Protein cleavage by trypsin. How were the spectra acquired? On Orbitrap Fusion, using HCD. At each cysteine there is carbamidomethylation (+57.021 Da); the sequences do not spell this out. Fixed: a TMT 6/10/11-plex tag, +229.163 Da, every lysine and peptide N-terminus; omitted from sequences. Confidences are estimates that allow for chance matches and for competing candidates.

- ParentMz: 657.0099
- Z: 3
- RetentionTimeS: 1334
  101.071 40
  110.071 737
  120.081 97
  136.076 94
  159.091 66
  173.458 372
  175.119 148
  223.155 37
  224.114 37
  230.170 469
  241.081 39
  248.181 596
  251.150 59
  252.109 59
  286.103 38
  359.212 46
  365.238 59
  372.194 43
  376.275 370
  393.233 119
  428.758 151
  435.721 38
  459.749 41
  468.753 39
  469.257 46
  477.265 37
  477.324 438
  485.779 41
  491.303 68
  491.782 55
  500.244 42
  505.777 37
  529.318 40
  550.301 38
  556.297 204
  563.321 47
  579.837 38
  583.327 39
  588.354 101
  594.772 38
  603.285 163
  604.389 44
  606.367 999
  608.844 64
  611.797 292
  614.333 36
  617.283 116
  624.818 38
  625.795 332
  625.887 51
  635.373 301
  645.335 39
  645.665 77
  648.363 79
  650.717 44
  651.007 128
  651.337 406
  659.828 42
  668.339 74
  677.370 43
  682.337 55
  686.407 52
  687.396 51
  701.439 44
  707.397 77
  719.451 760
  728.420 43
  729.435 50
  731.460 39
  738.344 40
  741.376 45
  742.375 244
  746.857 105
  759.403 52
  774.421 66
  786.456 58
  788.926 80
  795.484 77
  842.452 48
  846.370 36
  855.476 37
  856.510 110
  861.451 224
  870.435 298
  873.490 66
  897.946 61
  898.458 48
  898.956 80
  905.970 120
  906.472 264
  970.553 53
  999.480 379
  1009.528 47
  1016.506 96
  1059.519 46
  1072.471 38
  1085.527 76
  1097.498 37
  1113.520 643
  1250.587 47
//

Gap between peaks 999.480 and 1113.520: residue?
Gap of 114.040 observed, consistent with residue mass 114.043 for asparagine (N).

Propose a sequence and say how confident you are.
1) YYWQENHLETK (confidence 0.99)

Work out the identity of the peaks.
101.071  immonium Q
110.071  immonium H
136.076  immonium Y
159.091  immonium W
223.155  internal HL-CO
224.114  internal NH-CO
230.170  intact tag
251.150  internal HL
252.109  internal NH
365.238  a1
376.275  y1
393.233  b1
428.758  y5(2+)
477.265  y6-NH3(2+)
477.324  y2
485.779  y6(2+)
550.301  y7(2+)
556.297  b2
588.354  y3-H2O
606.367  y3
614.333  y8(2+)
617.283  b7-NH3(2+)
625.795  b7(2+)
651.007  precursor-H2O(3+)
651.337  precursor-NH3(3+)
682.337  b8(2+)
701.439  y4-H2O
719.451  y4
738.344  b9-NH3(2+)
742.375  b3
746.857  b9(2+)
856.510  y5
870.435  b4
970.553  y6
999.480  b5
1085.527  a6
1113.520  b6
1250.587  b7

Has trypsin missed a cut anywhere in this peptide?
There are none.

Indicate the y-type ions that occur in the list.
y1, y2, y3, y4, y5, y6, y7 and y8.

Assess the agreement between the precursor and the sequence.
By calculation the m/z is 657.0122, which means an error of -3.5 ppm.

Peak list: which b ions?
b1, b2, b3, b4, b5, b6, b7, b8 and b9.